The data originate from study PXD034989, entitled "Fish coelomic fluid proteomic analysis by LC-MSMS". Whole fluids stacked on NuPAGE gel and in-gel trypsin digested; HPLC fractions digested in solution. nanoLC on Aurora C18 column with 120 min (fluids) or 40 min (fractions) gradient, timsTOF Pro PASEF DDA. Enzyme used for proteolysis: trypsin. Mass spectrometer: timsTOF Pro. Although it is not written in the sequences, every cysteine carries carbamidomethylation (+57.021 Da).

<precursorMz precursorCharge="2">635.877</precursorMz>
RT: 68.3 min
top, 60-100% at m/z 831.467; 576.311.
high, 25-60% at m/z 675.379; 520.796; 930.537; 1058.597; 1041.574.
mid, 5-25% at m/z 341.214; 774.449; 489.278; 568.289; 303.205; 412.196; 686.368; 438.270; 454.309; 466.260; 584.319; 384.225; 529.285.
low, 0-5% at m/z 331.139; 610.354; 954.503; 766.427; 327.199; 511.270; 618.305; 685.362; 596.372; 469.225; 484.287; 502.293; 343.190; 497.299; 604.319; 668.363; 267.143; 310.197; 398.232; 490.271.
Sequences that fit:
* VIQVGVVSWGVK [high]
Modified residues: none | Formula: C60H99N15O15 | Monoisotopic mass: 1269.7445 Da | Backbone bonds with an ion: 8 of 11 | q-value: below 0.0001 | Precursor neutral mass: 1269.739 Da
Peaks accounted for: 303.21 (y3), 489.28 (y4), 576.31 (y5), 675.38 (y6), 774.45 (y7), 831.47 (y8), 930.54 (y9), 1058.60 (y10), 341.21 (b3), 497.30 (b5), 596.37 (b6), 1041.57 (y10-NH3), 520.80 (y10-H2O^2), 331.14 (SWG internal), 384.23 (QVGV internal)